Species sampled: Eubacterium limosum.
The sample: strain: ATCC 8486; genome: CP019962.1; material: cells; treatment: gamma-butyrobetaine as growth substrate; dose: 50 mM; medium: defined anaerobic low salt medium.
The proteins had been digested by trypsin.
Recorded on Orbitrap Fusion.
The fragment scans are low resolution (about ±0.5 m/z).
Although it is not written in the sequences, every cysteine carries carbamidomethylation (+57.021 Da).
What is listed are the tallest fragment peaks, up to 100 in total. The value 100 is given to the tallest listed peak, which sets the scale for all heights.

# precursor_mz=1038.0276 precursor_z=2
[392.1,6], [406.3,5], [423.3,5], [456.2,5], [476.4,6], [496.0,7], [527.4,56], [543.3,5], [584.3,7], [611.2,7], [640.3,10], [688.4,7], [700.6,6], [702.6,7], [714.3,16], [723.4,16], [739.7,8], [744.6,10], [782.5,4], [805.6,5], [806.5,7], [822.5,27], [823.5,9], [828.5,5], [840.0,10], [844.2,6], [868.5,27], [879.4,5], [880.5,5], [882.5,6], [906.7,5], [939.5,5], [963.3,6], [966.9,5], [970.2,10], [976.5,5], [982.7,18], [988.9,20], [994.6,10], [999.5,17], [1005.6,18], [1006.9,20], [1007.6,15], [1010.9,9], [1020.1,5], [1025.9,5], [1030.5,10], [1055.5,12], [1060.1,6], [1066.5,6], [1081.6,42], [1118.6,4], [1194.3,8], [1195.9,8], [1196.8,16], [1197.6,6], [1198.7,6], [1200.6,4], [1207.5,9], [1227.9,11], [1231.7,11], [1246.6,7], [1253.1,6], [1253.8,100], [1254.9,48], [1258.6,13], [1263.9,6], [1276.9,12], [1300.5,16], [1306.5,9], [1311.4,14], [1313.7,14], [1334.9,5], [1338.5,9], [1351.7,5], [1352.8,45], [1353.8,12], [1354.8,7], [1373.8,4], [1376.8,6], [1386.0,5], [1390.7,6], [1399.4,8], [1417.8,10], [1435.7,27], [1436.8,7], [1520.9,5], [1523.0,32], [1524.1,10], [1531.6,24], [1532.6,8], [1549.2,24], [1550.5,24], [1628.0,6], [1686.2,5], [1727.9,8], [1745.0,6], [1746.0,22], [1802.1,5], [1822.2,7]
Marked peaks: 527.4 = y5, 739.7 = y7, 868.5 = y8, 982.7 = y9, 1081.6 = y10, 1196.8 = y11, 1253.8 = y12, 1352.8 = y13, 1523.0 = y15, 1686.2 = y16, 723.4 = b6, 822.5 = b7, 879.4 = b8, 994.6 = b9, 1207.5 = b11, 1435.7 = b13, 1745.0 = b16, 1334.9 = y13-H2O, 976.5 = b9-H2O, 1628.0 = b15-H2O, 1727.9 = b16-NH3, 823.5 = b7 13C, 1254.9 = y12 13C, 1353.8 = y13 13C, 1436.8 = b13 13C, 1524.1 = y15 13C
Possible identities:
1. NCDYGIVGDVNEVLPVLAK	confident
Calculated mass: 2074.0405 Da | Mass error: +0.1 ppm | Observed mass: 2074.041 Da